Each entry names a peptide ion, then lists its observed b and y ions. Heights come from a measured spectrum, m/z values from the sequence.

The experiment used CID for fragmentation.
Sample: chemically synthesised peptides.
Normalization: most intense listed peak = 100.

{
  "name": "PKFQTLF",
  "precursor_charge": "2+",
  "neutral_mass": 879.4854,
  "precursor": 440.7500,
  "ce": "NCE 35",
  "moz": [166.086, 226.155, 279.170, 358.211, 373.223, 380.218, 501.282, 508.277, 602.330, 655.345, 715.414, 783.440],
  "i": [64, 16, 14, 36, 6, 9, 17, 2, 14, 14, 100, 7],
  "annotation": ["y1", "b2", "y2", "b6 2+", "b3", "y3", "b4", "y4", "b5", "y5", "b6", "y6"]
}

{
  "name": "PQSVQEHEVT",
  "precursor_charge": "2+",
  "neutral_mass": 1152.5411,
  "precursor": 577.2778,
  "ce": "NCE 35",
  "moz": [219.134, 226.119, 313.151, 348.177, 403.693, 412.219, 468.215, 485.235, 517.749, 528.751, 540.278, 614.278, 669.320, 742.337, 806.379, 841.405, 928.437, 935.422, 1034.490, 1056.496],
  "i": [2, 15, 4, 2, 9, 3, 100, 9, 90, 3, 4, 4, 5, 5, 7, 3, 24, 6, 3, 2],
  "annotation": ["y2", "b2", "b3", "y3", "b7 2+", "b4", "b8 2+", "y4", "b9 2+", "y9 2+", "b5", "y5", "b6", "y6", "b7", "y7", "y8", "b8", "b9", "y9"]
}

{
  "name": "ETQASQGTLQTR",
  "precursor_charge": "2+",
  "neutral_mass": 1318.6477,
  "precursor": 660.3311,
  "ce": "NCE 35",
  "moz": [276.167, 359.156, 404.225, 430.193, 445.738, 481.257, 517.225, 545.286, 595.810, 618.357, 645.284, 675.378, 702.305, 803.437, 890.469, 916.437, 961.506, 1044.496, 1089.565, 1145.543],
  "i": [22, 3, 31, 6, 1, 11, 33, 23, 5, 14, 12, 100, 2, 39, 42, 4, 24, 5, 3, 3],
  "annotation": ["y2", "b3", "y3", "b4", "y8 2+", "y9 2+", "b5", "y10 2+", "y11 2+", "y5", "b6", "y6", "b7", "y7", "y8", "b9", "y9", "b10", "y10", "b11"]
}

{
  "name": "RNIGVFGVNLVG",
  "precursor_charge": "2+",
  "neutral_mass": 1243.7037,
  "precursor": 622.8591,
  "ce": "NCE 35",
  "moz": [384.235, 402.235, 479.267, 535.809, 540.325, 558.325, 585.343, 687.394, 705.393, 744.415, 843.484, 957.526, 1070.611],
  "i": [2, 2, 7, 89, 12, 2, 100, 6, 9, 2, 11, 5, 14],
  "annotation": ["b3", "y4", "b9 2+", "b10 2+", "b5", "y6", "b11 2+", "b6", "y7", "b7", "b8", "b9", "b10"]
}

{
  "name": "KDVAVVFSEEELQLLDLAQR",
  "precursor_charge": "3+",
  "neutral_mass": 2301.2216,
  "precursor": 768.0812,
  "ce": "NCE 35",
  "moz": [244.129, 303.178, 343.198, 358.208, 374.215, 414.235, 478.780, 487.299, 488.261, 513.303, 535.322, 552.782, 599.843, 602.326, 612.372, 617.304, 664.364, 673.846, 715.410, 728.886, 737.875, 759.440, 772.402, 794.417, 828.494, 845.936, 846.472, 850.959, 895.470, 908.472, 945.004, 956.552, 965.014, 975.515, 980.523, 1000.533, 1030.057, 1064.562, 1069.636, 1087.571, 1104.557, 1198.679, 1233.600, 1346.684, 1474.742],
  "i": [2, 24, 4, 2, 31, 6, 3, 23, 8, 25, 6, 3, 6, 100, 25, 7, 10, 20, 85, 24, 48, 28, 3, 59, 44, 10, 13, 55, 22, 61, 9, 32, 76, 4, 9, 59, 8, 48, 5, 21, 5, 1, 6, 5, 2],
  "annotation": ["b2", "y2", "b3", "y6 2+", "y3", "b4", "y8 2+", "y4", "b9 2+", "b5", "y9 2+", "b10 2+", "y10 2+", "y5", "b6", "b11 2+", "y11 2+", "b12 2+", "y6", "y12 2+", "b13 2+", "b7", "y13 2+", "b14 2+", "y7", "y14 2+", "b8", "b15 2+", "y15 2+", "b16 2+", "y16 2+", "y8", "b17 2+", "b9", "y17 2+", "b18 2+", "y18 2+", "b19 2+", "y9", "y19 2+", "b10", "y10", "b11", "b12", "b13"]
}

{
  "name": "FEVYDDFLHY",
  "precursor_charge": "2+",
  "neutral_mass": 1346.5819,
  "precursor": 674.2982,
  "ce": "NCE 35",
  "moz": [277.118, 319.140, 376.187, 432.224, 486.709, 536.243, 539.250, 579.293, 583.761, 600.764, 654.277, 694.320, 769.304, 809.346, 916.372, 972.410, 1029.456, 1071.478, 1166.515, 1200.521],
  "i": [80, 8, 32, 4, 2, 8, 7, 13, 16, 1, 9, 14, 6, 41, 1, 99, 4, 100, 5, 3],
  "annotation": ["b2", "y2", "b3", "y3", "y7 2+", "y8 2+", "b4", "y4", "b9 2+", "y9 2+", "b5", "y5", "b6", "y6", "b7", "y7", "b8", "y8", "b9", "y9"]
}

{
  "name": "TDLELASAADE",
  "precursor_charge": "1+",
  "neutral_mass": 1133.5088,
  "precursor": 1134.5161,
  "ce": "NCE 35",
  "moz": [405.162, 459.209, 492.194, 563.231, 572.293, 643.330, 676.315, 730.362, 801.399, 805.357, 872.436, 987.463],
  "i": [2, 8, 3, 17, 7, 37, 10, 17, 100, 5, 95, 99],
  "annotation": ["y4", "b4", "y5", "y6", "b5", "b6", "y7", "b7", "b8", "y8", "b9", "b10"]
}

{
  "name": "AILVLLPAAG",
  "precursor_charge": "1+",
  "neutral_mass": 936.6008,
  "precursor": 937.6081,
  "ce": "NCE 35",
  "moz": [298.213, 315.166, 397.281, 428.250, 510.365, 541.334, 623.449, 640.403, 720.502, 753.487, 791.539, 862.576, 866.571],
  "i": [2, 2, 9, 3, 36, 3, 100, 1, 2, 1, 11, 85, 3],
  "annotation": ["b3", "y4", "b4", "y5", "b5", "y6", "b6", "y7", "b7", "y8", "b8", "b9", "y9"]
}